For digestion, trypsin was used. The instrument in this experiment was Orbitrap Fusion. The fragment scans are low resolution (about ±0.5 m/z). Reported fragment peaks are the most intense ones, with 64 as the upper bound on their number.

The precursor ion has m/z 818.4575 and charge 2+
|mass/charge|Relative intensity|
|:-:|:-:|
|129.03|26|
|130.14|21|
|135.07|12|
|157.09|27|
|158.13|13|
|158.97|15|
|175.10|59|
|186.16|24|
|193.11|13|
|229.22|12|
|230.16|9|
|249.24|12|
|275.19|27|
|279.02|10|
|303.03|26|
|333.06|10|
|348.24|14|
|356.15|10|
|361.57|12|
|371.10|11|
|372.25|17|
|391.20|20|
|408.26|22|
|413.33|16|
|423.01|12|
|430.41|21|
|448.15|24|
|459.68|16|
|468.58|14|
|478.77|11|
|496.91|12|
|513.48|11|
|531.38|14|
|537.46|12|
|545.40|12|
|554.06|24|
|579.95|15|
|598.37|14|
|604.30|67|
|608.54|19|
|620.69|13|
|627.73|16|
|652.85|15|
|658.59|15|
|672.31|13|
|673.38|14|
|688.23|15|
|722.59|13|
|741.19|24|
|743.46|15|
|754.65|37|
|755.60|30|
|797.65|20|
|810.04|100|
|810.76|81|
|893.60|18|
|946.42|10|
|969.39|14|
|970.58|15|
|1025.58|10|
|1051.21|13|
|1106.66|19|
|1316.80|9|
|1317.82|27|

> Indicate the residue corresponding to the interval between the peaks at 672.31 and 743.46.
Here the gap is 71.15, a match for alanine (A) with its residue mass of 71.04.

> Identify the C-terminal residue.
That is arginine (R).

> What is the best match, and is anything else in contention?
* RYPLHLLANQPASR (0.99)

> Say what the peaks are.
a1 = 129.03, y1-H2O = 157.09, y1 = 175.10, y3 = 333.06, y7++ = 372.25, y4-NH3 = 413.33, y4 = 430.41, b4-NH3 = 513.48, y10++ = 554.06, b10++ = 604.30, y6 = 672.31, y7 = 743.46, b7 = 893.60, y10 = 1106.66, y12 = 1316.80